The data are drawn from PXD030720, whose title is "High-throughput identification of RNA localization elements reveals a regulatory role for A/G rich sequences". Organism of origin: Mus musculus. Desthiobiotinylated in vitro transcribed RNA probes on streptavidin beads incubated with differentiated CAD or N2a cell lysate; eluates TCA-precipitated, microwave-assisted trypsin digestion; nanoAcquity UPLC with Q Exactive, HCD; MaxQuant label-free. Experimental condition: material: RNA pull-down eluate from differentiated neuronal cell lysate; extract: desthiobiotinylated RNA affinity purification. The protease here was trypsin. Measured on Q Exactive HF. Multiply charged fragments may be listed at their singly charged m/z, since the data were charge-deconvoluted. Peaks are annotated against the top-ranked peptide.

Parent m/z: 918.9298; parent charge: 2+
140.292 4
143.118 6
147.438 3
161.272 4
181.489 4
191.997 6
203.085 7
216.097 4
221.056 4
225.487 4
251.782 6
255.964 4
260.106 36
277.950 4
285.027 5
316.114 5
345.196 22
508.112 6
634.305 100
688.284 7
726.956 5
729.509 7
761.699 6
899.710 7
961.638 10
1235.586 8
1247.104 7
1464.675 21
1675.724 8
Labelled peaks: 634.305: y6 | 1464.675: y14 | 203.085: b2 +AM | 260.106: b3 +G
Proposed peptides:
1) AMGIETSDIADVPSDTSK, probability 60%
2) another sequence or form, probability 40%